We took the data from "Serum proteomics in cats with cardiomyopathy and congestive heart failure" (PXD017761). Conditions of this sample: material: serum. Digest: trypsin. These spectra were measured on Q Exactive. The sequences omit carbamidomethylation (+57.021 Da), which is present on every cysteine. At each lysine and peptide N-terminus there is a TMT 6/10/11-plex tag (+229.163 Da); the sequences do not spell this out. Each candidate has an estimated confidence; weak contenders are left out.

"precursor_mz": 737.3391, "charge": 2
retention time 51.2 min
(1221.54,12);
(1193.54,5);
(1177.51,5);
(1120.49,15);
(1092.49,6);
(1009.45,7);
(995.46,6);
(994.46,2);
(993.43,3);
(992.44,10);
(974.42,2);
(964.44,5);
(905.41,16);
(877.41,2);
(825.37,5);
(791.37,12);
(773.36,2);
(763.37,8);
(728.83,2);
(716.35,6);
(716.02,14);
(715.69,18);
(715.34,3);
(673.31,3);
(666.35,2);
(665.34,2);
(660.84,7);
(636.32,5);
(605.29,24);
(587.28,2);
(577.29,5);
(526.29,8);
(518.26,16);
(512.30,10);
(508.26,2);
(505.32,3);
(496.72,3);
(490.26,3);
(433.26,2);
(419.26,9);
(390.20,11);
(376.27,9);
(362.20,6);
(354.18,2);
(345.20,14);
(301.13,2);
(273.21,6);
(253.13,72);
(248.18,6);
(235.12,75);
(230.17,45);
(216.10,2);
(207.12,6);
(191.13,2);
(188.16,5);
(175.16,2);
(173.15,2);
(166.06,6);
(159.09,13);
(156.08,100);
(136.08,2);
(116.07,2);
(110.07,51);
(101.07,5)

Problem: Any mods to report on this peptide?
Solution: The answer is no.

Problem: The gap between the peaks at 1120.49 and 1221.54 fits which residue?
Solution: Here the gap is 101.05, a match for threonine (T) with its residue mass of 101.05.

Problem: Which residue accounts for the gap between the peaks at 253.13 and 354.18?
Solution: The residue mass of threonine (T) is 101.05, which matches the gap of 101.05.

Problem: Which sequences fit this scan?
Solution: CQSWNSQTPH
Confidence in the match: 0.99
Runners-up: none

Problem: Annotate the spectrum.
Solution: immonium Q 101.07; immonium H 110.07; y1 156.08; immonium W 159.09; int. QS 216.10; intact tag 230.17; y2-H2O 235.12; y2 253.13; int. WN 301.13; y3 354.18; a1 362.20; b1 390.20; a2 490.26; b2 518.26; a3 577.29; b3-H2O 587.28; b3 605.29; precursor-NH3(2+) 728.83; b4-H2O 773.36; b4 791.37; b5 905.41; b6 992.44; b7 1120.49; b8 1221.54